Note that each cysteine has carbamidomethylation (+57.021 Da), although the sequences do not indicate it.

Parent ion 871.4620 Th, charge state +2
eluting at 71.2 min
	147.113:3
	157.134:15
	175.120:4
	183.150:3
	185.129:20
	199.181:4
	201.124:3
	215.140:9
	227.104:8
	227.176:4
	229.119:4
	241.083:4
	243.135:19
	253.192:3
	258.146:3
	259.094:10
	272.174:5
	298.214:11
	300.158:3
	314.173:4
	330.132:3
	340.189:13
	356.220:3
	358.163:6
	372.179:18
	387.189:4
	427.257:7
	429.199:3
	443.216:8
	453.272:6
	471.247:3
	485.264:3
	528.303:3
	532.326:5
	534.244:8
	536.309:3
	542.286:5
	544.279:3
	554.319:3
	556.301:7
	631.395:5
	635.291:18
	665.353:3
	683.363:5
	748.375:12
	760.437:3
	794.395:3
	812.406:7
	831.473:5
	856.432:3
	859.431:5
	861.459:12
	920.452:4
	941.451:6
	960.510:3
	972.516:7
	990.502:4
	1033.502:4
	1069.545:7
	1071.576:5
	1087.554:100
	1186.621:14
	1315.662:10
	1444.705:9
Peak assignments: y1 +K 147.113 | y4 +EEE 534.244 | y5 +T 635.291 | y6 +L 748.375 | y7 +L 861.459 | y8 +E 990.502 | y9 +P 1087.554 | y9^2 544.279 | y10 +V 1186.621 | y11 +E 1315.662 | y12 +E 1444.705 | b2 +AL 185.129 | b3 +L 298.214 | b4 +E 427.257 | b5 +E 556.301 | y2-H2O 258.146 | y3-H2O 387.189 | y9-H2O 1069.545 | a2 157.134 | a5 528.303 | internal LL-CO 199.181 | internal EV-CO 201.124 | internal LT 215.140 | internal PE 227.104 | internal LL 227.176 | internal EV 229.119 | internal EE-H2O 241.083 | internal LE 243.135 | internal EE 259.094 | internal PEL 340.189 | internal LLE 356.220 | internal EEV 358.163 | internal LEE 372.179 | internal PELL 453.272 | internal LEEV 471.247 | internal LLEE 485.264 | internal PELLT 554.319 | internal PELLTE 683.363
Candidate sequences:
#1 ALLEEVPELLTEEEK: confident, 99%
Theoretical neutral mass: 1740.9033 Da
Mass error: +3.5 ppm
Intensity explained: 78%
Backbone bonds with an ion: 11 of 14
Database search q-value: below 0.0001
Order not fixed by the main ion series: A1-L2

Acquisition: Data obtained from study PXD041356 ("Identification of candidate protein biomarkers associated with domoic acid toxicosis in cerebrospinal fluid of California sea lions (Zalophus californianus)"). The sample material stems from Zalophus californianus. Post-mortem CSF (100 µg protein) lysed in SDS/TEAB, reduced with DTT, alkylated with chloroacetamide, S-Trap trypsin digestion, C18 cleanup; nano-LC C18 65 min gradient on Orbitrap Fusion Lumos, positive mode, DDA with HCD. Recorded for this sample: material: cerebrospinal fluid; setting: stranded animals in rehabilitation, collected post-mortem. Digestion: trypsin. Recorded on Orbitrap Fusion Lumos.